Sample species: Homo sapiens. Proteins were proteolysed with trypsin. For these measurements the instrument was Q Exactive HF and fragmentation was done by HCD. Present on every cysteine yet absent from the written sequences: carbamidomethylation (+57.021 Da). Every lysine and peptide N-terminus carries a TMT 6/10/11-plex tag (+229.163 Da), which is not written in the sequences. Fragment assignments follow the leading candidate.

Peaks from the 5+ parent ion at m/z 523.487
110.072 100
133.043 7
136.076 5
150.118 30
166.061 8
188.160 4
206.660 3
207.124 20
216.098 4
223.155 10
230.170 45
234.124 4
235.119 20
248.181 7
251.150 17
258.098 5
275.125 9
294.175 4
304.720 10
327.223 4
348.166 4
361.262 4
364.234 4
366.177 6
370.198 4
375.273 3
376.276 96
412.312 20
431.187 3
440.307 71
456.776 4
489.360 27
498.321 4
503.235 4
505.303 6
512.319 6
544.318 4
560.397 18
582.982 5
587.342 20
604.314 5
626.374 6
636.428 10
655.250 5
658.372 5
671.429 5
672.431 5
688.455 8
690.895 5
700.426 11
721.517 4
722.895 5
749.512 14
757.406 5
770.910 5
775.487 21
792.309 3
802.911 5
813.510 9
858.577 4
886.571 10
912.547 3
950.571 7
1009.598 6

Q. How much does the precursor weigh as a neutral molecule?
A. 2612.399 Da, the result of (m/z minus 1.00728) times 5.

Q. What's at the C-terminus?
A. Residue: lysine (K).

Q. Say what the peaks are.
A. 376.276 [y1] | 489.360 [y2] | 560.397 [y3] | 688.455 [y4] | 775.487 [y5] | 912.547 [y6] | 456.776 [y6++] | 1009.598 [y7] | 505.303 [y7++] | 327.223 [b1] | 440.307 [b2] | 587.342 [b3] | 700.426 [b4] | 813.510 [b5] | 950.571 [b6] | 544.318 [b7++] | 658.372 [b9++] | 722.895 [b10++] | 802.911 [b11++] | 671.429 [y4-NH3] | 636.428 [b4-CH4SO] | 749.512 [b5-CH4SO] | 886.571 [b6-CH4SO] | 412.312 [a2] | 672.431 [a4] | 207.124 [int. PH-CO] | 216.098 [int. SQ] | 223.155 [int. IH-CO] | 235.119 [int. PH] | 251.150 [int. IH] | 275.125 [int. HH] | 364.234 [int. IIH] | 366.177 [int. HLD] | 503.235 [int. HHLD] | 110.072 [H immonium] | 133.043 [C(cam) immonium] | 230.170 [cleaved tag]

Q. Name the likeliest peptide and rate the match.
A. PLM(+15.99)IIHHLDECPHSQALK
Reliability: 99%
Alternative assignments: n/a

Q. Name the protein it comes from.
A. Anterior gradient protein 2 homolog (AGR2, O95994), residues 71 to 88.

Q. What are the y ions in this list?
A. y1, y2, y3, y4, y5, y6 and y7.

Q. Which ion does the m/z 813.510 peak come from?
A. The ion b5 accounts for m/z 813.510: the first 5 residues (PLMII), charge 1+.

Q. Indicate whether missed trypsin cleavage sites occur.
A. Missed cleavages: none.